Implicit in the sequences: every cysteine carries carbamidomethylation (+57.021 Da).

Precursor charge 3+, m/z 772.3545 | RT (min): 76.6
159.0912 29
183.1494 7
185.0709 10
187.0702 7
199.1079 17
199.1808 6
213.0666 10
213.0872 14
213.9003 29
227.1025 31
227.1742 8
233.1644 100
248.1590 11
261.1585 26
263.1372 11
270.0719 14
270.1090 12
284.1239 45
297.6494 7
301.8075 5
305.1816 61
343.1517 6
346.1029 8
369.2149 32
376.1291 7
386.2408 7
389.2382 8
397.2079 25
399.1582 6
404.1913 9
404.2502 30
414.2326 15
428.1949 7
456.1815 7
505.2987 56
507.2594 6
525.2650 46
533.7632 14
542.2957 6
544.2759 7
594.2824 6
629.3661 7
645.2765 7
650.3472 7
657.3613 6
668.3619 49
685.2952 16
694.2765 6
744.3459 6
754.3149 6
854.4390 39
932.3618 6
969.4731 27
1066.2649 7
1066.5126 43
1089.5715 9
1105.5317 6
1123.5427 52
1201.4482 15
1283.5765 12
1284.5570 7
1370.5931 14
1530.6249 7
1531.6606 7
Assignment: FIPEGLQCSCGPDWYTVGTK (high, 99%)
Theoretical neutral mass: 2314.0398 Da
Cleavages seen: 15 of 19
Protein match: Short-wave-sensitive opsin 1 (Opn1sw, P51491)
Position in protein: 173-192
Neutral mass: 2314.042 Da
Ion assignments: 233.1644 is a2; 305.1816 is y3; 505.2987 is y5; 1123.5427 is y10; 668.3619 is y6; 525.2650 is int(PEGLQ); 284.1239 is int(PEG); 1066.5126 is y9; 854.4390 is y7; 227.1025 is int(PE); 404.2502 is y4; 159.0912 is immonium W; 969.4731 is y8; 261.1585 is b2; 397.2079 is int(IPEG); 199.1079 is int(PE-CO); 685.2952 is int(PEGLQC); 533.7632 is y9^2+; 1370.5931 is y12; 213.0872 is int(PD); 270.1090 is int(GPD); 1283.5765 is y11; 248.1590 is y2; 650.3472 is y6-H2O; 376.1291 is int(QCS); 629.3661 is a6; 1530.6249 is y13; 386.2408 is y4-H2O; 544.2759 is b5; 187.0702 is int(EG); 657.3613 is b6; 1105.5317 is y10-H2O

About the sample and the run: The study covers Bos taurus and Mus musculus. Digestion enzyme: trypsin. Fragmentation was carried out by HCD, with Q Exactive HF as the instrument.